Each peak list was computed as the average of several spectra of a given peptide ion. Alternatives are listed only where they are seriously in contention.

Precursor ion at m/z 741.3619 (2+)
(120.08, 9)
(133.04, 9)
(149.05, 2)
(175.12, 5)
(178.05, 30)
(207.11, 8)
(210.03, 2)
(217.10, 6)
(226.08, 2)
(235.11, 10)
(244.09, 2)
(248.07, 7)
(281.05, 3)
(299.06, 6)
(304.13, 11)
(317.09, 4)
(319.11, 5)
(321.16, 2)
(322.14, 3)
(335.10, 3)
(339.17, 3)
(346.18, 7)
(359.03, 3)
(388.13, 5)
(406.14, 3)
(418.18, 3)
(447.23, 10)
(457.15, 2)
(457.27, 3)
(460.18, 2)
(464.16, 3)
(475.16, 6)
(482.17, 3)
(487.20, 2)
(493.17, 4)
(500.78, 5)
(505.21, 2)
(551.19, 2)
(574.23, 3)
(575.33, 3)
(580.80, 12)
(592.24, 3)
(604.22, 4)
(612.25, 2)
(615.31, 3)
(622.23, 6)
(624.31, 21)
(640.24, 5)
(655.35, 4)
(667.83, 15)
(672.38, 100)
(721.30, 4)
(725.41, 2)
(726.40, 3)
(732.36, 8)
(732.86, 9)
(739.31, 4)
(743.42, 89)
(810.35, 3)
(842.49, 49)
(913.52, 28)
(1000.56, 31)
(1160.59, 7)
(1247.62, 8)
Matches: {"FSSC[+57.0215]SAVAPKTGNR": "99%"}
Modifications: carbamidomethylation on C4 | Elemental formula: C61H100N20O21S | From protein: Keratin, type II cuticular Hb5 (KRT85, P78386) | Taxon: Homo sapiens | Residues whose order the peaks leave open: G12-N13
What each peak is: [(175.12, "y1"), (346.18, "y3"), (447.23, "y4"), (575.33, "y5"), (672.38, "y6"), (743.42, "y7"), (842.49, "y8"), (913.52, "y9"), (457.27, "y9++"), (1000.56, "y10"), (500.78, "y10++"), (1160.59, "y11"), (580.80, "y11++"), (1247.62, "y12"), (624.31, "y12++"), (667.83, "y13++"), (235.11, "b2"), (322.14, "b3"), (482.17, "b4"), (640.24, "b6"), (739.31, "b7"), (810.35, "b8"), (655.35, "y6-NH3"), (725.41, "y7-H2O"), (726.40, "y7-NH3"), (615.31, "y12-H2O++"), (217.10, "b2-H2O"), (304.13, "b3-H2O"), (464.16, "b4-H2O"), (551.19, "b5-H2O"), (622.23, "b6-H2O"), (721.30, "b7-H2O"), (207.11, "a2"), (612.25, "a6"), (732.36, "precursor-H2O++"), (732.86, "precursor-NH3++"), (248.07, "internal SC[+57.0215]"), (317.09, "internal SSC[+57.0215]-H2O"), (319.11, "internal C[+57.0215]SA"), (335.10, "internal SSC[+57.0215]"), (406.14, "internal SC[+57.0215]SA"), (418.18, "internal C[+57.0215]SAV"), (120.08, "immonium F"), (133.04, "immonium C(cam)")]

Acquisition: Source species: Homo sapiens. Fragmentation was carried out by HCD.